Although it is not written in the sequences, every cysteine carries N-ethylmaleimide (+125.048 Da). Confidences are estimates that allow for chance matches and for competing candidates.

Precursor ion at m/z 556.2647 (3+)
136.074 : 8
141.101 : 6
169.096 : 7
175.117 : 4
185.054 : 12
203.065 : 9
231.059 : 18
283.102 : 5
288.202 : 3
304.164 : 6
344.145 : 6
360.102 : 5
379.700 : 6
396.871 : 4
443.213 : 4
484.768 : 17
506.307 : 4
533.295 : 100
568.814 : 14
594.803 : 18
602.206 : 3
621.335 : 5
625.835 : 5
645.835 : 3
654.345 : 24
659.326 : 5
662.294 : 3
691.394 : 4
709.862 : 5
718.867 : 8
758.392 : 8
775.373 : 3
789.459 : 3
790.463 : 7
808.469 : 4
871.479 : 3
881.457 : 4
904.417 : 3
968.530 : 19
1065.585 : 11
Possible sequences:
1. DDEGNAPPLHDAFLR, probability 99%
Calculated monoisotopic mass: 1665.7747 Da
Mass error: -1.5 ppm
Share of listed intensity explained: 74%
Cleavages seen: 12 of 14
Residues whose order the peaks leave open: A12-F13
What each peak is: 141.101 [AP-CO internal], 169.096 [AP internal], 175.117 [y1], 203.065 [a2], 231.059 [b2], 288.202 [y2], 360.102 [b3], 379.700 [y6++], 484.768 [y8++], 506.307 [y4], 533.295 [y9++], 568.814 [y10++], 602.206 [b6], 621.335 [y5], 625.835 [y11++], 645.835 [y12-NH3++], 654.345 [y12++], 709.862 [y13-H2O++], 718.867 [y13++], 758.392 [y6], 871.479 [y7], 968.530 [y8], 1065.585 [y9]

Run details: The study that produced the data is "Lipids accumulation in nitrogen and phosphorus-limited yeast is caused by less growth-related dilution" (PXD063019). The study's record names Yarrowia lipolytica and Rhodotorula toruloides. Experimental condition: strain: IFO0880; material: cells; method: label-free data-dependent acquisition, Orbitrap Fusion Lumos. Cleavage enzyme: trypsin. Peptide fragmentation: HCD.